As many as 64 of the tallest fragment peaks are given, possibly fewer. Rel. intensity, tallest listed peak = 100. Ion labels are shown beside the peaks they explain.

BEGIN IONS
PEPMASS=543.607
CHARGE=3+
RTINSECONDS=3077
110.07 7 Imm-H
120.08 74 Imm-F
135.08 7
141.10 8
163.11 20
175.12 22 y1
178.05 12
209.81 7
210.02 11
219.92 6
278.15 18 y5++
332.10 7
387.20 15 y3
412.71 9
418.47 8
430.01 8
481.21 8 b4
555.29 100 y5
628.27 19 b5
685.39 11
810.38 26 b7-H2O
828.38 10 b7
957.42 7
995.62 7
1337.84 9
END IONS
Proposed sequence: HVDEFLSFVPAPDR
Probability correct: 90%
PTMs: none
Molecular formula: C75H109N19O22
Monoisotopic mass: 1627.7995 Da
Explained intensity: 69%
Bond coverage: 6 of 13
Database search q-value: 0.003
Protein's organism: Homo sapiens
Neutral mass: 1627.799 Da
Peptide ends: one end was not made by the enzyme

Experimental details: Protease for the digest: trypsin. Spectra from Q Exactive, fragmentation method HCD.